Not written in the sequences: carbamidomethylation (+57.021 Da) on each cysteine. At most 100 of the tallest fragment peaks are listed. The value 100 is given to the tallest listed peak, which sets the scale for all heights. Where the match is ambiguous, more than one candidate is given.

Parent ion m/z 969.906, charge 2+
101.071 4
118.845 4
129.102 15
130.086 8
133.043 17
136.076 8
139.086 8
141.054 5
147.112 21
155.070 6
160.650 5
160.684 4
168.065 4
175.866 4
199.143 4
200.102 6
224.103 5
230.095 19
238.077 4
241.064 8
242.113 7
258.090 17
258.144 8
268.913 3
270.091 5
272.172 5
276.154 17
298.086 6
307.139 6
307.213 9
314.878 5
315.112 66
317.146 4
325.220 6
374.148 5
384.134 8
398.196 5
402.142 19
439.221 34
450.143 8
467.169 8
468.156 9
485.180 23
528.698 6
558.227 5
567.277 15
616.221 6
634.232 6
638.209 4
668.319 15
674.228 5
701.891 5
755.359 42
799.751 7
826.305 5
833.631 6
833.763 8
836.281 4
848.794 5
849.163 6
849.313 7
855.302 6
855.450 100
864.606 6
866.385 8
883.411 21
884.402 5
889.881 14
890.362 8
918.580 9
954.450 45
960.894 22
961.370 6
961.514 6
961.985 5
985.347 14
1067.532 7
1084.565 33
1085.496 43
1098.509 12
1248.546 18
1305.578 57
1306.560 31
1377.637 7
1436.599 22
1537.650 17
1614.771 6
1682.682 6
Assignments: 147.11 y1 +K | 276.15 y2 +E | 439.22 y3 +Y | 567.28 y4 +Q | 668.32 y5 +T | 755.36 y6 +S | 883.41 y7 +Q | 954.45 y8 +A | 1085.50 y9 +M | 1248.55 y10 +Y | 1305.58 y11 +G | 1436.60 y12 +M | 1537.65 y13 +T | 889.88 y16++ +PGS | 258.09 b2 +CP | 315.11 b3 +G | 402.14 b4 +S | 634.23 b6 +TM | 985.35 b9 +GYM | 129.10 y1-H2O | 130.09 y1-NH3 | 258.14 y2-H2O | 866.39 y7-NH3 | 384.13 b4-H2O | 485.18 b5-H2O | 616.22 b6-H2O | 133.04 a1 | 230.10 a2 | 374.15 a4 | 960.89 prec-H2O++ | 200.10 internal AQ | 224.10 internal PGS-H2O | 242.11 internal PGS | 317.15 internal QST | 101.07 imm. Q | 136.08 imm. Y
Best match: CPGSTMGYMAQSTQYEK
Confidence: high, 99%
Molecular formula: C80H123N21O29S3
Calculated mass: 1937.7958 Da
Intensity explained: 60%
Bonds covered: 16 of 16
Protein: A-kinase anchor protein 4 (AKAP4, Q5JQC9)
Species: Homo sapiens
Residues the ladder does not order: none

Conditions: In terms of species, the sample is from Homo sapiens. Recorded for this sample: material: ejaculated spermatozoa. The method of fragmentation was HCD.